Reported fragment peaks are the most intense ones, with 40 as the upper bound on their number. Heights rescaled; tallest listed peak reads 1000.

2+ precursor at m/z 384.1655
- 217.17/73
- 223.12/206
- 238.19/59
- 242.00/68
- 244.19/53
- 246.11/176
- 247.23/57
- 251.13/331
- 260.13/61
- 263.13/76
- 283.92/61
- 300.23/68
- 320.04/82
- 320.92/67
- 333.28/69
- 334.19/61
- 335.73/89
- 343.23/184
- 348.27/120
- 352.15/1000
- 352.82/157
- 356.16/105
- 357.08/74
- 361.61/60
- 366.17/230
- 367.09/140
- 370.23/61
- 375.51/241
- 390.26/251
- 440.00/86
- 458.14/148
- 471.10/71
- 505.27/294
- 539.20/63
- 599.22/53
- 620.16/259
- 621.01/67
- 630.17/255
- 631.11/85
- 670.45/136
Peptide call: M(ox)DDGSVK (near certain)
Calculated monoisotopic mass: 766.3167 Da | Precursor mass error: -0.4 ppm | Matched intensity: 21% | Bond coverage: 5 of 6 | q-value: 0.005 | Measured neutral mass: 766.316 Da | Stretches of unproven order: V6-K7
Annotation:
246.11: y2 +VK
333.28: y3 +S
390.26: y4 +G
505.27: y5 +D
620.16: y6 +D
263.13: b2 +M(ox)D
621.01: y6 isotope

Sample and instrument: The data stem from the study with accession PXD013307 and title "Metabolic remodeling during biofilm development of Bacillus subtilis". Organism of origin: Bacillus subtilis subsp. subtilis NCIB 3610 = ATCC 6051 = DSM 10. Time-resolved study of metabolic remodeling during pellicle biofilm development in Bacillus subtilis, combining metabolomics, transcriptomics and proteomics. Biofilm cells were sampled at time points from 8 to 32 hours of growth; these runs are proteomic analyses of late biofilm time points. Conditions of this sample: strain: NCIB 3610; material: pellicle biofilm cells; time: 32 h. The enzyme used for digestion was trypsin. Fragmentation mode: HCD. Fragments were measured at unit resolution, so match them within 0.5 m/z.